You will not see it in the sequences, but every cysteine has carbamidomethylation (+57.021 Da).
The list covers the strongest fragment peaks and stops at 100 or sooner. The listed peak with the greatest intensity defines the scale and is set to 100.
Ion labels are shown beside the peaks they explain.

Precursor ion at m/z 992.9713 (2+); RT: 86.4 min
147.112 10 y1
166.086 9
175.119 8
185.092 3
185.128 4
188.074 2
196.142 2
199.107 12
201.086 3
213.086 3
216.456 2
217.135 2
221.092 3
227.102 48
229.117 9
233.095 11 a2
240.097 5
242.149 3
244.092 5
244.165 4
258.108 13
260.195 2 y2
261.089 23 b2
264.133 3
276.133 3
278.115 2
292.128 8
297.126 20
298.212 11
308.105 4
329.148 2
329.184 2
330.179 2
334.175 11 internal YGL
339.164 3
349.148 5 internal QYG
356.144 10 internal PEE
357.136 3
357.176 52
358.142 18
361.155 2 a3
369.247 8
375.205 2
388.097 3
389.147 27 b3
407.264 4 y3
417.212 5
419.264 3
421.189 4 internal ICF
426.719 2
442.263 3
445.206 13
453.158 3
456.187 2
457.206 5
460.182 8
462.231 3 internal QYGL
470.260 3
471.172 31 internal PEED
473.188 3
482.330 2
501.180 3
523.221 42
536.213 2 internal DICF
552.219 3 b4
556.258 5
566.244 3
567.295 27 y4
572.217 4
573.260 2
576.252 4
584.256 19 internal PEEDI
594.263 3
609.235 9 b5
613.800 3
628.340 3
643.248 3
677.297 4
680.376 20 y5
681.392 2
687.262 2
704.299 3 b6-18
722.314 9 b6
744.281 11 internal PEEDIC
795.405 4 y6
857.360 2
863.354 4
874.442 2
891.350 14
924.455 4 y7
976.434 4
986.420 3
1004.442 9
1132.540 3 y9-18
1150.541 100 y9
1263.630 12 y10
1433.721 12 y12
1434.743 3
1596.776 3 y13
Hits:
1. MEQYGLIPEEDICFIK (firm, 99%)
Precursor mass error: -2.1 ppm
Explained intensity: 45%
Order taken from the database: M1-E2, P8-E9

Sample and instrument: The sample was prepared from Homo sapiens. Sample conditions: clinical group: rheumatoid arthritis; material: CD4+ T cells; treatment: tocilizumab; time: 4 months; method: LC-MS/MS Q Exactive. The experiment used HCD for fragmentation.